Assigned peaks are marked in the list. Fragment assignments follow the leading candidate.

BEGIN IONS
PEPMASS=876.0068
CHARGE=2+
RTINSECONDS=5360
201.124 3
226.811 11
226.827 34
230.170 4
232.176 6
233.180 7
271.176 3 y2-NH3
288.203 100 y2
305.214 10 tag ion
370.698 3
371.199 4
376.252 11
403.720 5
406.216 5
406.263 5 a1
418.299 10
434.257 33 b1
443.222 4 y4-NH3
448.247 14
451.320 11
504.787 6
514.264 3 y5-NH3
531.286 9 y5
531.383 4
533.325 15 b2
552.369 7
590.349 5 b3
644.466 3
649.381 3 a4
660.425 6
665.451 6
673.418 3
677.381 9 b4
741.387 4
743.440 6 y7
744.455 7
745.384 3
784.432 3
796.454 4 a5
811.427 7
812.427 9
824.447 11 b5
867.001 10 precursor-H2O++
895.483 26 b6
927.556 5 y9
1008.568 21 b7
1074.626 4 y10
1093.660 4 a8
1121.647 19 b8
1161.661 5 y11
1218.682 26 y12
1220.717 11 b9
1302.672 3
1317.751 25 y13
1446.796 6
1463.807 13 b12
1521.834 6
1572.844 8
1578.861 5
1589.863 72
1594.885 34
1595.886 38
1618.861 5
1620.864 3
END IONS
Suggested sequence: (tmtpro)-EVGSFALLVAGDLR, 0.99
Formula: C73[13C]7H132N18[15N]2O23
Share of listed intensity explained: 51%
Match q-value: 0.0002
Protein: Uncharacterized protein (Bd2726, Q6MJP4)
Species: Bdellovibrio bacteriovorus
Precursor neutral mass: 1749.999 Da
Residues the ladder does not order: A10-D12, L13-R14

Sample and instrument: Species of origin: Bdellovibrio bacteriovorus HD100. Recorded for this sample: strain: HD100 and K-12 MG1655; material: cell pellet; genotype: wild type; medium: Ca/HEPES buffer. Digestion was done with trypsin. Source instrument: Orbitrap Fusion Lumos.